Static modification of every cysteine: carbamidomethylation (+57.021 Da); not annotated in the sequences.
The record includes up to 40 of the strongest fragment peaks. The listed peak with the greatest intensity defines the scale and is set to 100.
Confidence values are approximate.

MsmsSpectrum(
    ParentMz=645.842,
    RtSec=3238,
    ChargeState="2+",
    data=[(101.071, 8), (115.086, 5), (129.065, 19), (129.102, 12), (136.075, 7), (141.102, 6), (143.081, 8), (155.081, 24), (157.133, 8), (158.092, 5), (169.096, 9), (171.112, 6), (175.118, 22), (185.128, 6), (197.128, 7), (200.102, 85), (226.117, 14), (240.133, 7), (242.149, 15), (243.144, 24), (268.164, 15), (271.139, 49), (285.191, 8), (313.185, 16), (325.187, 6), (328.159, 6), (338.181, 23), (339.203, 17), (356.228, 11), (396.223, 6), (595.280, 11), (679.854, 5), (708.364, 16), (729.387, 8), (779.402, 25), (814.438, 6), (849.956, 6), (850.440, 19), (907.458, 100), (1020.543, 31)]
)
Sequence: GAAALGAAIQEYR (0.99)
PTMs: none; Molecular formula: C56H91N17O18; Backbone bonds with an ion: 10 of 12; Observed mass: 1289.669 Da; Order taken from the database: G1-A2, Q10-E11
Peak assignments:
907.46,y8+
200.10,b3+
271.14,b4+
1020.54,y9+
779.40,y6+
243.14,a4+
338.18,y2+
175.12,y1+
850.44,y7+
129.07,b2+
313.19,AIQ internal
708.36,y5+
242.15,IQ internal
595.28,y4+
157.13,AL-CO internal
101.07,a2+
143.08,AA internal
136.08,Y immonium
171.11,LG internal
185.13,AL internal
158.09,y1-NH3+
115.09,AA-CO internal

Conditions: Sample species: Nitrospira moscoviensis. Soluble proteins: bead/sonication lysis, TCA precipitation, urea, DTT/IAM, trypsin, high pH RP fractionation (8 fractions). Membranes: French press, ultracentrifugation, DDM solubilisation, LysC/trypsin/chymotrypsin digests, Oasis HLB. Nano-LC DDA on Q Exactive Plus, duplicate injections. Sample details: run type: fraction series; strain: M-1; genome: NZ_CP011801.1; material: cells; medium: NOB mineral salts medium with nitrite; setting: membrane bioreactor, steady state; extract: soluble protein fraction, high pH reversed-phase fractionated; fraction: high pH fraction 3. Protease used: trypsin.